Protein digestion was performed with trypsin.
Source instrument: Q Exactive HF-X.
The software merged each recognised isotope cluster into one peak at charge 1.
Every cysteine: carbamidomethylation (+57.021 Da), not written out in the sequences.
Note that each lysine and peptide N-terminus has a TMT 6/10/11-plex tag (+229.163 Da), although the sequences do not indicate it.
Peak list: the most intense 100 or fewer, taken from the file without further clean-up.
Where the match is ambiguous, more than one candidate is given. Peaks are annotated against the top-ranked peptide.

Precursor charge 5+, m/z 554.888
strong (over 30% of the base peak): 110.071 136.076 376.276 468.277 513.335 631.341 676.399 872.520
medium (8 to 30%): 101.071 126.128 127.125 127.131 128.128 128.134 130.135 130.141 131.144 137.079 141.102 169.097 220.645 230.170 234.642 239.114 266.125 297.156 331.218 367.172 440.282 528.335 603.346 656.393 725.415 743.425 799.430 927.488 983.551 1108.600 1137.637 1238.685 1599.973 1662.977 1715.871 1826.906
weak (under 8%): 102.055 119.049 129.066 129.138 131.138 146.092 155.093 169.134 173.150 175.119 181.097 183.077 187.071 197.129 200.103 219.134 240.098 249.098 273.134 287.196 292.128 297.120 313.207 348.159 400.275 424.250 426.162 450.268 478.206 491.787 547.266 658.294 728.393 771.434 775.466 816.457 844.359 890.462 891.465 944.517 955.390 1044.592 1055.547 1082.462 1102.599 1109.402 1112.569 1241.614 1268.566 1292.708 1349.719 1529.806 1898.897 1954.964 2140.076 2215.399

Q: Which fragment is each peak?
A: y1 at 376.28 | y2 at 513.34 | y3 at 676.40 | y4 at 775.47 | y5 at 872.52 | y7 at 1137.64 | y8 at 1238.69 | y10 at 1529.81 | y12 at 1715.87 | y16 at 2140.08 | b1 at 331.22 | b2 at 468.28 | b2^2 at 234.64 | b3 at 631.34 | b4 at 728.39 | b5 at 799.43 | b6 at 927.49 | b7 at 1055.55 | b8 at 1112.57 | b9 at 1241.61 | b14 at 1898.90 | y6-NH3 at 983.55 | y9-NH3 at 1349.72 | y13-NH3 at 1826.91 | y14-NH3 at 1954.96 | b2-H2O at 450.27 | a2 at 440.28 | a3 at 603.35 | a5 at 771.43 | int PA-CO at 141.10 | int PA at 169.10 | int PV-CO at 169.13 | int GE at 187.07 | int PV at 197.13 | int AQ at 200.10 | int TH at 239.11 | int HQ at 266.13 | int YQ at 292.13 | int PAQ at 297.16 | int QTH at 367.17 | imm(Q) at 101.07 | imm(E) at 102.06 | imm(H) at 110.07 | imm(Y) at 136.08 | tag ion at 230.17 | reporter ion at 126.13 | reporter ion at 127.13 | reporter ion at 127.13 | reporter ion at 128.13 | reporter ion at 128.13 | reporter ion at 129.14 | reporter ion at 130.14 | reporter ion at 130.14 | reporter ion at 131.14 | reporter ion at 131.14 | imm(Y) M+1 at 137.08

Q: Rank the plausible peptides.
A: THYPAQQGEYQTHQPVYHK, confident, 99%

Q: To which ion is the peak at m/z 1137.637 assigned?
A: It is y7 at m/z 1137.637: the last 7 residues (HQPVYHK), charge 1+.

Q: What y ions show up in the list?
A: y1, y2, y3, y4, y5, y7, y8, y10, y12 and y16.

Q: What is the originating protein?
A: BAG family molecular chaperone regulator 3 (BAG3, O95817), residues 231 to 249.

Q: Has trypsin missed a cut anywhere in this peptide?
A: No missed sites.